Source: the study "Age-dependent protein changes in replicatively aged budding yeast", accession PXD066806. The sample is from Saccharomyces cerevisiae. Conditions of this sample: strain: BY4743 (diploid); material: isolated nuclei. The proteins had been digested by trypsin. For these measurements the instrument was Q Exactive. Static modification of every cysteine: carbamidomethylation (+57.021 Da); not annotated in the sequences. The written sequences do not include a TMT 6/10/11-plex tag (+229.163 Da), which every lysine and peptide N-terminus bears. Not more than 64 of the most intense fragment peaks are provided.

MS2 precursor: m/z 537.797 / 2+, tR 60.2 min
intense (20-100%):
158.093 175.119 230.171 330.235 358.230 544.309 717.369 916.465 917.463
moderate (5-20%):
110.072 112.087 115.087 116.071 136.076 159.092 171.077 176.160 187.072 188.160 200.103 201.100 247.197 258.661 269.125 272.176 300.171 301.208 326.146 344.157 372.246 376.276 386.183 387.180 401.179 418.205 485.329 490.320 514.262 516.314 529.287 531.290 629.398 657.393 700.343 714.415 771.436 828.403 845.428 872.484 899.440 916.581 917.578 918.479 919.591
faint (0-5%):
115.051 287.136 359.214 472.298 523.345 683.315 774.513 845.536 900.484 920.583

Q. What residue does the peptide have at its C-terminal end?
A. R (arginine).

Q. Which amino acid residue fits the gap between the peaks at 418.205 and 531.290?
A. Gap of 113.085 observed, consistent with residue mass 113.084 for leucine or isoleucine (L/I).

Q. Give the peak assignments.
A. y1 +R at 175.119; y4 +GGE at 418.205; y5 +I at 531.290; y6 +W at 717.369; b1 +Q at 358.230; b2 +W at 544.309; b3 +I at 657.393; b4 +G at 714.415; b5 +G at 771.436; b6 +E at 900.484; y1-NH3 at 158.093; y2-NH3 at 287.136; y3-NH3 at 344.157; y4-NH3 at 401.179; y5-NH3 at 514.262; y6-NH3 at 700.343; a1 at 330.235; a2 at 516.314; a3 at 629.398; a6 at 872.484; prec-NH3(2+) at 529.287; GG internal at 115.051; GE internal at 187.072; WI-CO internal at 272.176; WI internal at 300.171; immonium R-NH3 at 112.087; immonium W at 159.092; whole tag at 230.171

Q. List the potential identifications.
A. QWIGGER
Certainty: almost certain, 99%
Other candidates: -